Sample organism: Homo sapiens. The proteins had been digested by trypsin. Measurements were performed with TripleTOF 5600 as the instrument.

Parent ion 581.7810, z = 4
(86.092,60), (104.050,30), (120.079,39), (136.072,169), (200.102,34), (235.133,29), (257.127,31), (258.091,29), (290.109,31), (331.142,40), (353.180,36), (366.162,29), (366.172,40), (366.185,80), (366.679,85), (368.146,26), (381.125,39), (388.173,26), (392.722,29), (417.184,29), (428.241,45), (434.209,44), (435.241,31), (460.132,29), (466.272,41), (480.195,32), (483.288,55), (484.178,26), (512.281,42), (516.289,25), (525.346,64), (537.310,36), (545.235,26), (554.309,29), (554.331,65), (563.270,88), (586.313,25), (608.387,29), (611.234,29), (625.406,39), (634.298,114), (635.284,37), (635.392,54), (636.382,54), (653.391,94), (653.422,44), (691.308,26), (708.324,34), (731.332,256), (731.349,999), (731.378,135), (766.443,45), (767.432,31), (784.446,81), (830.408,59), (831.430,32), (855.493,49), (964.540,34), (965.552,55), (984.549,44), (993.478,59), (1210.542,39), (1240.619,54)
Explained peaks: imm M 104.050; b2 200.102; b3 257.127; int(MAQ) 331.142; b4-NH3 353.180; y6^2+ 366.185; int(GC(+57.02)Y) 381.125; y3-NH3 417.184; y3 434.209; b5-NH3 466.272; int(GC(+57.02)YV) 480.195; b5 483.288; b6-NH3 537.310; b6 554.331; y4 563.270; a7 625.406; y5 634.298; b7-H2O 635.392; b7-NH3 636.382; b7 653.391; y6 731.349; b8-H2O 766.443; b8 784.446; y7 830.408; b9 855.493; y8 993.478; y10 1210.542
Assignment: QAGLLAVMAQMGC(+57.02)YVPAEVC(+57.02)R (very strong, 99%)
Modified residues: carbamidomethylation on C13 and carbamidomethylation on C20
Molecular formula: C98H162N28O29S4
Cleavages seen: 14 of 20
Protein: DNA mismatch repair protein Msh6 (MSH6, P52701)
Taxon: Homo sapiens
Stretches of unproven order: Q1-A2, Q10-M11, G12-C13, V19-R21